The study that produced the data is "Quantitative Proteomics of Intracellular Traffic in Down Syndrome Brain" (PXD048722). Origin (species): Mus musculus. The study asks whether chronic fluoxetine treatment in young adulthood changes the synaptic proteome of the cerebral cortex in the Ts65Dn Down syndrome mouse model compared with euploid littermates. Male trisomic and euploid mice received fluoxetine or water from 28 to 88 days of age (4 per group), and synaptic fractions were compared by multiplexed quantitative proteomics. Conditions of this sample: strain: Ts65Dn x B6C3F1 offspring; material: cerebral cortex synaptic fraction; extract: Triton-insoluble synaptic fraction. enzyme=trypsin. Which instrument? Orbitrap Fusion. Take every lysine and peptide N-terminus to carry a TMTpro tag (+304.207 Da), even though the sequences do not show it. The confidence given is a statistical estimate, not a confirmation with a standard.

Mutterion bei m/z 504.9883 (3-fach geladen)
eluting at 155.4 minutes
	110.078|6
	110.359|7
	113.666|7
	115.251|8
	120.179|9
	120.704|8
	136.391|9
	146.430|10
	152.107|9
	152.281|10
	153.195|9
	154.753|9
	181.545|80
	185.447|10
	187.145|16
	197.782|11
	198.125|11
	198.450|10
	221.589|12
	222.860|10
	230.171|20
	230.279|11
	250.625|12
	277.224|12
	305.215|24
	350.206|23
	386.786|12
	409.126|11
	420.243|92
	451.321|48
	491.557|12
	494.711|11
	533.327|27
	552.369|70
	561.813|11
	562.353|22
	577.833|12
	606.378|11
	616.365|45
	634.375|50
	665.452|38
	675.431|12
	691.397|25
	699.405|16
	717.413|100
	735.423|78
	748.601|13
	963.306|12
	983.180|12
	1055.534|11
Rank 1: DLTTILTK
Confidence in the match: confident, 99%
Other contenders: n/a
Chemical formula: C56[13C]14H123N11[15N]4O20 | Monoisotopic mass: 1511.9420 Da | Error: +0.7 ppm | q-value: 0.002 | Observed mass: 1511.943 Da
Fragment matches:
- y(1), 451.32
- y(2), 552.37
- y(3), 665.45
- b(1), 420.24
- b(2), 533.33
- b(3), 634.38
- b(4), 735.42
- b(3)-H2O, 616.37
- b(4)-H2O, 717.41
- a(3), 606.38
- whole tag, 305.22